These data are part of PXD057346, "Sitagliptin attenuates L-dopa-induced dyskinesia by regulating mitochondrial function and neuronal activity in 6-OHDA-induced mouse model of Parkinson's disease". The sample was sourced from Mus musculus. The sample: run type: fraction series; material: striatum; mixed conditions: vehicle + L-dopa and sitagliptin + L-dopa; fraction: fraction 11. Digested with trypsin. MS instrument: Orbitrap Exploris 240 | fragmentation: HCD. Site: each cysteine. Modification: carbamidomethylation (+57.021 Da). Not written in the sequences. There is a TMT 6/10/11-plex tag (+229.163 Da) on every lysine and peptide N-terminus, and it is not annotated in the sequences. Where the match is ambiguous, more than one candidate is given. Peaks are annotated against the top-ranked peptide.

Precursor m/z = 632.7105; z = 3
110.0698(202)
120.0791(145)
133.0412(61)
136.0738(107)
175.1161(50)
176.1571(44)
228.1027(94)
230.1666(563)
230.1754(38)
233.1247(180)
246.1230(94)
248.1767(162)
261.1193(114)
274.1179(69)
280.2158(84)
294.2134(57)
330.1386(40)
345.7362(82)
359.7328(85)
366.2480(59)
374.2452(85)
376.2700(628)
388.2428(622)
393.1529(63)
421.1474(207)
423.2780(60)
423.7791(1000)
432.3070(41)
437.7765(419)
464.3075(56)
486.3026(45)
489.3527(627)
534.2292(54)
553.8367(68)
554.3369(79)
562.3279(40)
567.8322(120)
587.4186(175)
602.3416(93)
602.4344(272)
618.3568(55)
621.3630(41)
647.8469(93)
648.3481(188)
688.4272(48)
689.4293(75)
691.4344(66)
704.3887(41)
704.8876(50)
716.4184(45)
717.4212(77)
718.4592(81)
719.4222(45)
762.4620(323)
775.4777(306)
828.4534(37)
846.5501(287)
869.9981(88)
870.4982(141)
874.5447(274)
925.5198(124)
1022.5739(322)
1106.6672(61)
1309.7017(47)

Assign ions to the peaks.
376.27	y1
489.35	y2
388.24	b3²⁺
230.17	tag ion
437.78	b4²⁺
762.46	y4
1022.57	y6
775.48	b3
846.55	a4
874.54	b4
602.43	y3
421.15	internal PYC
233.12	internal PY-CO
587.42	b1
925.52	y5
567.83	b6²⁺
261.12	internal PY
136.07	imm. Y
246.12	internal CI-CO
647.85	b7²⁺
359.73	b2²⁺
718.46	b2
274.12	internal CI
133.04	imm. C(cam)
294.21	b1²⁺
534.23	internal PYCI
704.89	b8²⁺ M+1
1309.70	y9
486.30	b5²⁺
704.39	b8²⁺

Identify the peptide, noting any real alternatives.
{"KMGVPYCIIK": "99%"}

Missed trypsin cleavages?
The peptide has 1, after K1.